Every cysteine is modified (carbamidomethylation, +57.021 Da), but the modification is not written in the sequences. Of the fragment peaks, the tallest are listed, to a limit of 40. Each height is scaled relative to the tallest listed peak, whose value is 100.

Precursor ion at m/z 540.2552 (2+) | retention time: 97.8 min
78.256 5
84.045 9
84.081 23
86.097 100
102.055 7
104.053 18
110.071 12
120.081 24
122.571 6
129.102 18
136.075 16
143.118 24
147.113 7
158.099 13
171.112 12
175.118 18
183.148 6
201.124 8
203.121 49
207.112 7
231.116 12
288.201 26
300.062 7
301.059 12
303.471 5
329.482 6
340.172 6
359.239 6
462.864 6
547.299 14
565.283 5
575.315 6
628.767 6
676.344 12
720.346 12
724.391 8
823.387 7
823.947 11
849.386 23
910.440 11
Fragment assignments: 175.118: y1, 288.201: y2, 720.346: y5, 849.386: y6, 231.116: b2, 203.121: a2, 84.045: immonium E-H2O, 86.097: immonium L/I, 102.055: immonium E, 104.053: immonium M
Candidates:
- MVEMWDLR - firm
Modified residues: none; Calculated monoisotopic mass: 1078.4940 Da; Precursor mass error: +1.7 ppm; Taxon: Bacillus atrophaeus; Order not shown by the fragments: M1-V2, M4-D6

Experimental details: Organism: Bacillus atrophaeus ATCC 9372. The sample: strain: ATCC 9372; material: spores; extract: SDS-PAGE single band, trypsin digest. Peptides were produced with trypsin as the protease. Instrument of acquisition: Q Exactive HF.